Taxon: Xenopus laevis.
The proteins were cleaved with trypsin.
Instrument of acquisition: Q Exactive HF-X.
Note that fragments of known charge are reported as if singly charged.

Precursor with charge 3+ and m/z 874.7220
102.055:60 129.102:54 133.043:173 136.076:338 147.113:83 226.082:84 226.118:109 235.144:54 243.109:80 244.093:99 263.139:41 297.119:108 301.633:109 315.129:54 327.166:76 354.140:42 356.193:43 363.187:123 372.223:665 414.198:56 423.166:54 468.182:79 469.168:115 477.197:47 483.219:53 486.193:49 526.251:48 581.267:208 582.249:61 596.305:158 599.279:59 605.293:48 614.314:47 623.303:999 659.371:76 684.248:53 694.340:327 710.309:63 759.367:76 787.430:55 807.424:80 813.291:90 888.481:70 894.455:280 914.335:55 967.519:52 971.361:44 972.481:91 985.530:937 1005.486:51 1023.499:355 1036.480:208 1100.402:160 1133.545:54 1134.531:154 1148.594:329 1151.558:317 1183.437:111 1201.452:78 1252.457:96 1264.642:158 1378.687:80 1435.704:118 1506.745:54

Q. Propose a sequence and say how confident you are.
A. VYC(+57.02)NM(+15.99)ETGETC(+57.02)IYPTQSSIPQK
Estimated confidence: 99%

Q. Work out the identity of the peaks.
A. Imm-E = 102.055; y1-H2O = 129.102; Imm-C(cam) = 133.043; Imm-Y = 136.076; y1 = 147.113; a2 = 235.144; b2 = 263.139; int(PTQ) = 327.166; y3 = 372.223; int(PTQS) = 414.198; b3 = 423.166; int(PTQSSI) = 614.314; y6 = 659.371; b5 = 684.248; y7 = 787.430; b6 = 813.291; y8 = 888.481; b7 = 914.335; y9-H2O = 967.519; b8 = 971.361; y9 = 985.530; b9 = 1100.402; y10 = 1148.594; b10-H2O = 1183.437; b10 = 1201.452

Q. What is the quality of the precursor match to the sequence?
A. The theoretical m/z is 874.7222, which gives an error of -0.2 ppm.

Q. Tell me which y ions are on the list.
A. y1, y3, y6, y7, y8, y9 and y10.